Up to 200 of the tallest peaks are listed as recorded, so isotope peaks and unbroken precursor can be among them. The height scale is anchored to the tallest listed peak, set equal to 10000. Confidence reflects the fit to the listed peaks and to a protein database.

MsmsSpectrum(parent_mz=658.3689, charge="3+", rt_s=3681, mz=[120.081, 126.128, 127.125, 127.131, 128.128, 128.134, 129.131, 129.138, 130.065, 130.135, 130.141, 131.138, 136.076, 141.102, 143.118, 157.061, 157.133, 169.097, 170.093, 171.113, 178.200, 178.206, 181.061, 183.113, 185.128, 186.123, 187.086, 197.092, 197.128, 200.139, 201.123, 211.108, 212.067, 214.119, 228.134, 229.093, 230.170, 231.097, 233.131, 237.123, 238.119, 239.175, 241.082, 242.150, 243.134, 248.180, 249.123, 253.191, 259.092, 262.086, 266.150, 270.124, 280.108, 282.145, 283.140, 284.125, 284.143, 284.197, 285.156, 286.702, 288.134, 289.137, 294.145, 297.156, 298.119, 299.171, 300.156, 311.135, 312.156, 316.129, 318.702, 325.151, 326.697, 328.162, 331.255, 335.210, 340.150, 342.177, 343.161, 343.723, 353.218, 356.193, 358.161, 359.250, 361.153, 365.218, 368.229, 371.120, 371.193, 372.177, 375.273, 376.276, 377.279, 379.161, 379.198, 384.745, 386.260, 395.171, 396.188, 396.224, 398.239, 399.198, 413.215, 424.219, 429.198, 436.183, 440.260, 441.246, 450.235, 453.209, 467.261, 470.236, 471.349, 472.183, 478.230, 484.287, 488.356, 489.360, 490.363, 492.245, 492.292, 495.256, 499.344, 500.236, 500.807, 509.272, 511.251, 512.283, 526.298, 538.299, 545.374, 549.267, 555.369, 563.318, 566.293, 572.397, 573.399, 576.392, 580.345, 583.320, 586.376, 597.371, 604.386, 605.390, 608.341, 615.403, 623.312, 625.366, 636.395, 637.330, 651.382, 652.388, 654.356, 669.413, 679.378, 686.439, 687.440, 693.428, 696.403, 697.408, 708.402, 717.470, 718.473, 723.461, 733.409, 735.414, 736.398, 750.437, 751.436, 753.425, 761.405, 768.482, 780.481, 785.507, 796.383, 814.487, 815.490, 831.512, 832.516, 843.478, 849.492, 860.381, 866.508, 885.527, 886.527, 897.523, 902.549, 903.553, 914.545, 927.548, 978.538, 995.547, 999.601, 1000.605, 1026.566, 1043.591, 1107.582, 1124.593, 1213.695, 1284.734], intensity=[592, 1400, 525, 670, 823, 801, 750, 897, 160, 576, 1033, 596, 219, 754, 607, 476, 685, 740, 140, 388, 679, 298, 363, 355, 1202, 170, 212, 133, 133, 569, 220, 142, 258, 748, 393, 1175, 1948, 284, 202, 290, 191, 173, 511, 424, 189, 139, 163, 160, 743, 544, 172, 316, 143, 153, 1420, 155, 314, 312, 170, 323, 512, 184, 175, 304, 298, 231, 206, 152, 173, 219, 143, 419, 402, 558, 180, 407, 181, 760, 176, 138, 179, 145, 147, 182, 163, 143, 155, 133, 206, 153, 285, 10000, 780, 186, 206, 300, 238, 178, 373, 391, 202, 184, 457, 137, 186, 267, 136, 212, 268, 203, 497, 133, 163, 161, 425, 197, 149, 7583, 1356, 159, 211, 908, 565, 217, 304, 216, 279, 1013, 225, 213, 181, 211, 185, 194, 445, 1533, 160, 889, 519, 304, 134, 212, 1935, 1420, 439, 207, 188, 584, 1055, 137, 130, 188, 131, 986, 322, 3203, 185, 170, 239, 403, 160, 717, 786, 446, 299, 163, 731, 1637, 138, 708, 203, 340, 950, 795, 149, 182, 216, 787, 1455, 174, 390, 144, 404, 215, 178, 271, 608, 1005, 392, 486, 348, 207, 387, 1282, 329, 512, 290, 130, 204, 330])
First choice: LAVNNIAGIEEVNM[+15.9949]IK[+229.1629]
Probability correct: 99%
Chemical formula: C83[13C]4H150N21[15N]O27S | Monoisotopic mass: 1972.0866 Da | Error: -0.9 ppm | Explained intensity: 53% | Bond coverage: 14 of 15 | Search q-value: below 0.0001 | Protein: Transcription factor BTF3 homolog 4 (Btf3l4, Q9CQH7) | Location: 46-61 | Organism: Mus musculus | Measured neutral mass: 1972.085 Da
Annotation:
* 376.276 = y1
* 489.360 = y2
* 636.395 = y3
* 318.702 = y3++
* 750.437 = y4
* 1107.582 = y7
* 185.128 = b2
* 284.197 = b3
* 398.239 = b4
* 512.283 = b5
* 625.366 = b6
* 696.403 = b7
* 753.425 = b8
* 866.508 = b9
* 995.547 = b10
* 1124.593 = b11
* 359.250 = y1-NH3
* 471.349 = y2-H2O
* 572.397 = y3-CH4SO
* 286.702 = y3-CH4SO++
* 686.439 = y4-CH4SO
* 733.409 = y4-NH3
* 785.507 = y5-CH4SO
* 914.545 = y6-CH4SO
* 1043.591 = y7-CH4SO
* 1213.695 = y9-CH4SO
* 1284.734 = y10-CH4SO
* 495.256 = b5-NH3
* 608.341 = b6-NH3
* 679.378 = b7-NH3
* 735.414 = b8-H2O
* 736.398 = b8-NH3
* 157.133 = a2
* 484.287 = a5
* 597.371 = a6
* 242.150 = internal IAG
* 282.145 = internal GIE-H2O
* 285.156 = internal AVN
* 299.171 = internal NIA
* 300.156 = internal GIE
* 325.151 = internal EVN-H2O
* 328.162 = internal VNN
* 340.150 = internal EEV-H2O
* 342.177 = internal NNI
* 343.161 = internal EVN
* 356.193 = internal NIAG
* 358.161 = internal EEV
* 361.153 = internal VNM[+15.9949]
* 371.193 = internal AGIE
* 372.177 = internal IEE
* 399.198 = internal AVNN
* 413.215 = internal NNIA
* 429.198 = internal GIEE
* 441.246 = internal VNNI
* 230.170 = tag ion
* 126.128 = reporter ion
* 127.125 = reporter ion
* 127.131 = reporter ion
* 128.128 = reporter ion
* 128.134 = reporter ion
* 129.131 = reporter ion
* 129.138 = reporter ion
* 130.135 = reporter ion
* 130.141 = reporter ion
* 131.138 = reporter ion
* 377.279 = y1 isotope
* 490.363 = y2 isotope
* 573.399 = y3-CH4SO isotope
* 687.440 = y4-CH4SO isotope
* 751.436 = y4 isotope

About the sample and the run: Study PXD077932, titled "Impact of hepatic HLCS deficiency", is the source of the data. Source organism: Mus musculus. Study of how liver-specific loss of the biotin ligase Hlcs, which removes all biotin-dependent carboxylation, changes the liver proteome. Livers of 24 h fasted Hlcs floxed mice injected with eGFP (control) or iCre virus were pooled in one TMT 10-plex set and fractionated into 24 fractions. Experimental condition: run type: fraction series; material: liver; genotype: Hlcs floxed; time: 24 h fasted; tmt mix: eGFP-injected control and iCre-injected Hlcs liver knockout; fraction: 14. Protease for the digest: trypsin. Mass spectrometer: Orbitrap Fusion Lumos. Fragmentation method: HCD.